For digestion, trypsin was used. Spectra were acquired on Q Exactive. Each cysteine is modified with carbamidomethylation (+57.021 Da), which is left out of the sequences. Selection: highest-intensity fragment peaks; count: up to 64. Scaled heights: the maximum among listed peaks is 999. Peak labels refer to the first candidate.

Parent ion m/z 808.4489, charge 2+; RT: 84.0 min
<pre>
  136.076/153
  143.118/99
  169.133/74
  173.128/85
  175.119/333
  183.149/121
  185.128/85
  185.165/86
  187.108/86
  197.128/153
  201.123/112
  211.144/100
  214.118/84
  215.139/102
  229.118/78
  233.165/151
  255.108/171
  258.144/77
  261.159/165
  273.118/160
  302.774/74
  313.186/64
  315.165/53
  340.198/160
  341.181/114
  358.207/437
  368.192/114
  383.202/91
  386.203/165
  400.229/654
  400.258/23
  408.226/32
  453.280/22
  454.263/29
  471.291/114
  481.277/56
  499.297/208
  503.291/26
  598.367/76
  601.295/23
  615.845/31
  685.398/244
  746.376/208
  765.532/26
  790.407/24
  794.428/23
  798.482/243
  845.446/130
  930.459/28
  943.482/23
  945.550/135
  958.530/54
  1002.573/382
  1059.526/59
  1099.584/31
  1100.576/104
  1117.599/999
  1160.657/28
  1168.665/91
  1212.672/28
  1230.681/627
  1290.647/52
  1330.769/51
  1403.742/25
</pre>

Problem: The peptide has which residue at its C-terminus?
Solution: Arginine, written R.

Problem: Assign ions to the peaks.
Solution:
  175.119 y(1)
  400.229 y(4)
  598.367 y(6)
  685.398 y(7)
  798.482 y(8)
  945.550 y(9)
  1002.573 y(10)
  1230.681 y(12)
  615.845 y(12)^2
  273.118 b(4)
  386.203 b(5)
  383.202 y(4)-NH3
  1100.576 y(11)-NH3
  1212.672 y(12)-H2O
  255.108 b(4)-H2O
  368.192 b(5)-H2O
  481.277 b(6)-H2O
  1099.584 b(12)-H2O
  358.207 a(5)
  169.133 int(VP-CO)
  173.128 int(LS-CO)
  187.108 int(SV)
  197.128 int(VP)
  201.123 int(LS)
  229.118 int(LD)
  233.165 int(FL-CO)
  258.144 int(SGI)
  261.159 int(FL)
  315.165 int(GSGI)

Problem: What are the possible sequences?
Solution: AGSGILDGFLSVVPGAR [confident, 99%]